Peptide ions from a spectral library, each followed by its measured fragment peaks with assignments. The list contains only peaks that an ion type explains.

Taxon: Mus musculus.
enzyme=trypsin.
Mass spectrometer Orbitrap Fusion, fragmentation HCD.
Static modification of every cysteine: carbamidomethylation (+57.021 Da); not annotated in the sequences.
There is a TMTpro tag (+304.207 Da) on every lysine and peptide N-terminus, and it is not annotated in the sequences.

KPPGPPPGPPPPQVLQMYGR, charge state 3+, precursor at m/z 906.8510
175.120=929 "y1"
252.135=1735 "int(PPG)"
305.216=2053 "whole tag"
349.190=2110 "int(PPGP)"
369.265=2818 "b1++"
417.789=2770 "b2++"
494.829=9999 "b4++"
668.917=1893 "b8++"
691.870=1383 "y12++"
737.521=6653 "b1"
817.430=2054 "y15++"
866.462=2198 "y7"
991.524=3448 "y19++"
1188.619=1150 "y10"
1285.684=2487 "y11"
1286.681=3276 "y11 isotope"
1382.730=1895 "y12"
1536.811=3291 "y14"
1633.851=1976 "y15"
1634.858=2372 "y15 isotope"
Match confidence: 99%

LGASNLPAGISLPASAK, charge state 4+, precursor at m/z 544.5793
226.119=1904 "int(PAG)"
226.164=568 "y1++"
305.216=1492 "whole tag"
339.204=841 "int(LPAG)"
389.244=741 "y5++"
418.300=1518 "b1"
451.322=9999 "y1"
475.323=1237 "b2"
522.358=1645 "y2"
539.321=610 "int(PAGISL)"
546.360=1892 "b3"
609.390=2197 "y3"
615.381=1304 "b4-H2O"
633.392=1237 "b4"
680.427=740 "y4"
729.427=846 "b5-H2O"
747.435=6874 "b5"
777.482=3899 "y5"
832.528=549 "a6"
860.519=2480 "b6"
Match confidence: 99%

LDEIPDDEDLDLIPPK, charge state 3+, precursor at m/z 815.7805
274.691=1915 "y2++"
305.215=984 "whole tag"
323.218=3069 "y3++"
328.115=1481 "int(PDD)"
418.300=865 "b1"
451.322=7792 "y1"
533.327=719 "b2"
548.375=4228 "y2"
572.186=2680 "int(PDDED)"
645.428=6415 "y3"
662.371=3413 "b3"
747.460=1116 "a4"
775.454=9999 "b4"
987.533=734 "b6"
1346.637=810 "b9"
Match confidence: 99%